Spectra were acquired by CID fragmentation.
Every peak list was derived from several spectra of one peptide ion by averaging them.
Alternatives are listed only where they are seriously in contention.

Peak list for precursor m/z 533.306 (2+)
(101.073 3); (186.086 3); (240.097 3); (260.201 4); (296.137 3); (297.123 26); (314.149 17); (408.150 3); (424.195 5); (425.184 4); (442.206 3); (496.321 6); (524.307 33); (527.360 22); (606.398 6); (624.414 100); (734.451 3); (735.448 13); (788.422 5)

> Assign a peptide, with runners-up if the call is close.
1. QGQQPPGILK	secure, 99%

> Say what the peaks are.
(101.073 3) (a1+); (186.086 3) (b2+); (240.097 3) (?); (260.201 4) (y2+); (296.137 3) (b3-H2O+); (297.123 26) (b3-NH3+); (314.149 17) (b3+); (408.150 3) (?); (424.195 5) (b4-H2O+); (425.184 4) (b4-NH3+); (442.206 3) (b4+); (496.321 6) (?); (524.307 33) (precursor-H2O++); (527.360 22) (y5+); (606.398 6) (?); (624.414 100) (y6+); (734.451 3) (?); (735.448 13) (y7-NH3+); (788.422 5) (b8-H2O+)

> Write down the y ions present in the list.
y2, y5 and y6.